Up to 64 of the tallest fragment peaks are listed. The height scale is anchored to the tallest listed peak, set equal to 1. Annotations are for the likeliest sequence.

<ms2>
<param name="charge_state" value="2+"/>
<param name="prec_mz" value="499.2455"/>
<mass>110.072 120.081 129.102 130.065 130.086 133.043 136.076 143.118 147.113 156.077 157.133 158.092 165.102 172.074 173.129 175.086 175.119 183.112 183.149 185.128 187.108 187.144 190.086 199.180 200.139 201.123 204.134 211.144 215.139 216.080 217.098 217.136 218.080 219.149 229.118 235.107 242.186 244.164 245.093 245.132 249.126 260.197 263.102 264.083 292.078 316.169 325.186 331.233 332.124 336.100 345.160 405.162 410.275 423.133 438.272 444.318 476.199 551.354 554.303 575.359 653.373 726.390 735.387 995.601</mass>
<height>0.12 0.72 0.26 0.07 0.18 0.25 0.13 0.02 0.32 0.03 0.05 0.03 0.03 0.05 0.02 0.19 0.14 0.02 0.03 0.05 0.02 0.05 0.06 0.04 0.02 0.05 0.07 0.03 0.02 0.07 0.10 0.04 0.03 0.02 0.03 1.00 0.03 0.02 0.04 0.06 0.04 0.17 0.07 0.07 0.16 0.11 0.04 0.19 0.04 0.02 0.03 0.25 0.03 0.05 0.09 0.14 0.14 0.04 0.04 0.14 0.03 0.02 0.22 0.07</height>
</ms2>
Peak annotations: y1 at 147.113, y2 at 260.197, y3 at 331.233, y4 at 444.318, y5 at 575.359, y6 at 735.387, b2 at 263.102, b3 at 423.133, y1-18 at 129.102, y1-17 at 130.086, y2-18 at 242.186, b2-18 at 245.093, a2 at 235.107, internal LA-28 at 157.133, internal LA at 185.128, internal ML-28 at 217.136, internal ML at 245.132, internal C[+57.0215]M-28 at 264.083, internal C[+57.0215]M at 292.078, internal MLA at 316.169, internal C[+57.0215]ML at 405.162, internal C[+57.0215]MLA at 476.199, immonium F at 120.081, immonium C(cam) at 133.043
Top candidate: DFC[+57.0215]MLALK
Chance of being right: 99%
Mods: carbamidomethylation on C3
Chemical formula: C44H72N10O12S2
Monoisotopic mass: 996.4773 Da
Explained intensity: 70%
Neutral mass: 996.476 Da
Residues the ladder does not order: D1-F2

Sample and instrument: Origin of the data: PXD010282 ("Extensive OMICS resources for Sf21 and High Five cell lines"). The study's record names Spodoptera frugiperda and Trichoplusia ni. The proteins had been digested by trypsin. The software merged each recognised isotope cluster into one peak at charge 1.